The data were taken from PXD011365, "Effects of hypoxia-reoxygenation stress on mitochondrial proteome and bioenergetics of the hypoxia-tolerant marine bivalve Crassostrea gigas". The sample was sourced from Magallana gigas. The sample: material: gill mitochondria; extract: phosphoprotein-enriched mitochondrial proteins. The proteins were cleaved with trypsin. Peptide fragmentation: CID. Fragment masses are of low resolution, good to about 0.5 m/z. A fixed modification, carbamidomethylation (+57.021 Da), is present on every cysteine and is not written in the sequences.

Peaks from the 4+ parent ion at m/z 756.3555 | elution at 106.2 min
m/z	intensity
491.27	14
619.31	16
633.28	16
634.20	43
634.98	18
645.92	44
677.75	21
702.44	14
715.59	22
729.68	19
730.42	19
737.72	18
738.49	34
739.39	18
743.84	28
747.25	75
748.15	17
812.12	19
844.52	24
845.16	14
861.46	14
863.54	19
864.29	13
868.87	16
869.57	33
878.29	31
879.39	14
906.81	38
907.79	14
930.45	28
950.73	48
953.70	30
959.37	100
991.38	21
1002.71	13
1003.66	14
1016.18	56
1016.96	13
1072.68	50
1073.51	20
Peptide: KYEYN[+0.9840]GPRDETGIVNYMIMQQGEASK
Probability correct: 70%
Not ruled out: KYEYNGPRDETGIVNYMIMQQGEASK via the M+1 peak (25%)
Ions assigned for the first candidate:
- y5, 491.27
- y6, 619.31
- b11++, 677.75
- y7, 747.25
- y7 13C, 748.15
- b15++, 869.57
- y8, 878.29
- y8 13C, 879.39
- b23+++, 906.81
- b16++, 950.73
- y9, 991.38
- b17++, 1016.18
- b18++, 1072.68